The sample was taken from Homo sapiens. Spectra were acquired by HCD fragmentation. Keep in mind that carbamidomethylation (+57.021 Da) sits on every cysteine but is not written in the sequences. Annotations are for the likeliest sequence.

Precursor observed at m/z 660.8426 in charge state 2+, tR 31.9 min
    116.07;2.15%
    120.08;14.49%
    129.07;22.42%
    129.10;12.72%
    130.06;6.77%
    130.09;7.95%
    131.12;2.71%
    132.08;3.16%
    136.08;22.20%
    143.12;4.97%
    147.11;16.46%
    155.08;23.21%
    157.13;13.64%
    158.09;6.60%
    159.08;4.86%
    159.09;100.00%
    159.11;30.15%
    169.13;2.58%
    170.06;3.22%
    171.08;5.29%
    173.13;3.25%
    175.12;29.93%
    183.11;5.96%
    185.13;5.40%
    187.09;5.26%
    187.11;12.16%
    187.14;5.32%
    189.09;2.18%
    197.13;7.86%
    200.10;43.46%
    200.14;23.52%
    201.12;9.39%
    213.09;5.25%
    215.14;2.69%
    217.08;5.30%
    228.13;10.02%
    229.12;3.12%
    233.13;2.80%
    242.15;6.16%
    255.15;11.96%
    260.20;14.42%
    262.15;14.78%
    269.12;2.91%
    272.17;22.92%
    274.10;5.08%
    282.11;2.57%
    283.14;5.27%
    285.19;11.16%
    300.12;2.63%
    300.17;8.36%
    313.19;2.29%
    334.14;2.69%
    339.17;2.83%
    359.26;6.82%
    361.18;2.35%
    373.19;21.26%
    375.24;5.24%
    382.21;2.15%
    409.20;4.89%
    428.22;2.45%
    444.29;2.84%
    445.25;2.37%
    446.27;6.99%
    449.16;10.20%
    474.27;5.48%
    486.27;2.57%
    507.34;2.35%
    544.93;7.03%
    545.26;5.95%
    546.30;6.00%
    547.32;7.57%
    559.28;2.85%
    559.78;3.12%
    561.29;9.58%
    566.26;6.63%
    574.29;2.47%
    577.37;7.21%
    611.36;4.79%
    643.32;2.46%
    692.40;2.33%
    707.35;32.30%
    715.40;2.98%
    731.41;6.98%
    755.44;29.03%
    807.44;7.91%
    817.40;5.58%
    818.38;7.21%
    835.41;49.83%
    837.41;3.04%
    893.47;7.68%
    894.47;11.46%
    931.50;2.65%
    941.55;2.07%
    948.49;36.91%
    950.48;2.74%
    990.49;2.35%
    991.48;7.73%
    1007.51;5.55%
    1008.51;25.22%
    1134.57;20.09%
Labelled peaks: y1 175.12; y2 262.15; y3 375.24; y4 446.27; y5 547.32; y6 707.35; y7 835.41; y8 948.49; y9 1134.57; b2 187.11; b3 373.19; b4 486.27; y1-NH3 158.09; y7-H2O 817.40; y7-NH3 818.38; y7-H2O++ 409.20; y9-NH3++ 559.28; a2 159.11; imm. W 159.09; y9-NH3++ M+1 559.78
Peptide candidates:
  SVWLQCTAISR | 0.99
Theoretical neutral mass: 1319.6656 Da | Precursor error: +3.8 ppm | Share of listed intensity explained: 39% | Bonds covered: 9 of 10 | Taxon: Homo sapiens | Precursor neutral mass: 1319.671 Da